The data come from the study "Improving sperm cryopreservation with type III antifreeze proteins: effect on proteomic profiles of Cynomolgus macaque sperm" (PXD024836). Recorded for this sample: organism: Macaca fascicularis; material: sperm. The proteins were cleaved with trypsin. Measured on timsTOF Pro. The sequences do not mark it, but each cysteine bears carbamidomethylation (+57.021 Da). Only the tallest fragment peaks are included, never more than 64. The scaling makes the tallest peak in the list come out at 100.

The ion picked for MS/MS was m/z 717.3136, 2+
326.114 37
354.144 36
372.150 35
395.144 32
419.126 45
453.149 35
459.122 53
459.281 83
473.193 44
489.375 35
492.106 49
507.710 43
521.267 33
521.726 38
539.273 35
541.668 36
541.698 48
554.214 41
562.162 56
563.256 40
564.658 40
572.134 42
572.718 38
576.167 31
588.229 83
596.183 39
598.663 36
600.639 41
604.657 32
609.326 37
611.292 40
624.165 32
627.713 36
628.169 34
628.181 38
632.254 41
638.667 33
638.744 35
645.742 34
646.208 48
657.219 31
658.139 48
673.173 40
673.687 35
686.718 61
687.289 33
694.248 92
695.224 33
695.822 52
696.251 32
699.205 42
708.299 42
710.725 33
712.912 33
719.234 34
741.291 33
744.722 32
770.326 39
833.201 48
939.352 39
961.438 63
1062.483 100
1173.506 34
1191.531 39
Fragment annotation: 459.281 is y4 | 961.438 is y8 | 1062.483 is y9 | 372.150 is b3 | 473.193 is b4 | 588.229 is b5 | 1173.506 is y10-NH3 | 354.144 is b3-H2O | 708.299 is prec-H2O(2+)
Best hit: DQQTDEEEPSKK
Probability correct: 90%
Mods: none
Formula: C57H92N16O27
Precursor error: -13.3 ppm
Intensity explained: 19%
Bond coverage: 4 of 11
Measured neutral mass: 1432.613 Da